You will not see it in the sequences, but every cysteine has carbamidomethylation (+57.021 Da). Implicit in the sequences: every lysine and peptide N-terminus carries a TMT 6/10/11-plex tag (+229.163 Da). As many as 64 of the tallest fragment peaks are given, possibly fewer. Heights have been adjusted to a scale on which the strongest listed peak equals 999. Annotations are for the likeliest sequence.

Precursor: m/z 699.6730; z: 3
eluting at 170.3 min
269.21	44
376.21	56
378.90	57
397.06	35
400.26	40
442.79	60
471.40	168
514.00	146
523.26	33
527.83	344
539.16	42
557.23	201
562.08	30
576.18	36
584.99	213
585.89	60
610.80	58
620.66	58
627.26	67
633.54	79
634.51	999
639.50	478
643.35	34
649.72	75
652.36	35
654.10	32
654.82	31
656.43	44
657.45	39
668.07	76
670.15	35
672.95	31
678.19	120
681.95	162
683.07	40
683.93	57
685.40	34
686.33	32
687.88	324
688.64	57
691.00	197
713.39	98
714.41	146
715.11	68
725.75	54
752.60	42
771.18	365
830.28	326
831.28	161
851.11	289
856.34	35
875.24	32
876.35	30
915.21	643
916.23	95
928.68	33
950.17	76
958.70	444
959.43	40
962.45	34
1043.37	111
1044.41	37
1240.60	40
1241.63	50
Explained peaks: {"y2": 269.21, "y3": 397.06, "y4": 557.23, "y5": 670.15, "y6": 830.28, "y8": 1043.37, "b3": 627.26, "b5²⁺": 442.79, "b6²⁺": 471.40, "b7²⁺": 527.83, "b8²⁺": 584.99, "b9²⁺": 634.51, "b10²⁺": 714.41, "b11²⁺": 771.18, "b12²⁺": 851.11, "b13²⁺": 915.21, "b14²⁺": 958.70, "y4-H2O": 539.16, "y6 iso1": 831.28, "y8 iso1": 1044.41}
Interpretation: HFIEQGINVCLCQSY
Assignment confidence: very high, 99%
Elemental formula: C89[13C]4H142N23[15N]O27S2
Monoisotopic mass: 2096.0022 Da
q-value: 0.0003
Termini: one end was not made by the enzyme
Order not fixed by the main ion series: H1-I3, E4-Q5

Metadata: The sample originates from Rattus norvegicus. Recorded for this sample: strain: Han Wistar (RjHan:WI); time: 12 weeks on diet; diet: CDAA and CSAA animals mixed in one TMT plex. Proteolytic enzyme: trypsin. Mass spectrometer: Orbitrap Fusion Lumos. Fragmentation method: CID. Fragment m/z values are accurate only to about 0.5.